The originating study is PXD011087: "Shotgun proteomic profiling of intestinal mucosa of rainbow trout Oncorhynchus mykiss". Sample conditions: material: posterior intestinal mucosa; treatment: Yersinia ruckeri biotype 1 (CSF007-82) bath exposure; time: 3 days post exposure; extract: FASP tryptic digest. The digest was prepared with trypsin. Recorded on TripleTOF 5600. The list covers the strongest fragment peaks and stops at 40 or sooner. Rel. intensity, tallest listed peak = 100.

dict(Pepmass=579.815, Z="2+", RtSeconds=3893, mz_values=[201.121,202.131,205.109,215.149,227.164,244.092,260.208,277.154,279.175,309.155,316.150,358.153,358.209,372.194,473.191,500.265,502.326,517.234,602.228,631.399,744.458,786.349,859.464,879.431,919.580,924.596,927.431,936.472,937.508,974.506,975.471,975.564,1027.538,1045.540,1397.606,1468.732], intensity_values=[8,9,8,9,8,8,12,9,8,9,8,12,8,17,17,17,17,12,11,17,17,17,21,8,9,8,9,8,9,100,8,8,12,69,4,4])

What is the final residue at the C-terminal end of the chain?
Lysine (K)

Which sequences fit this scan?
  LADDLEEILK | confident, 99%

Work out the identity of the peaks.
internal DDLE	473.191
y4	502.326
y6	744.458
b7	786.349
y7	859.464
y8	974.506
y9-H2O	1027.538
y9	1045.540

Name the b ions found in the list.
b7.

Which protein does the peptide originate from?
ST14 transmembrane serine protease matriptase (A0A8C7RZB9), residues 105 to 114 (other genes whose proteins hold it: 3).

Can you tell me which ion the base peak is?
m/z 974.506, ion y8, the last 8 residues (DDLEEILK), charge 1+.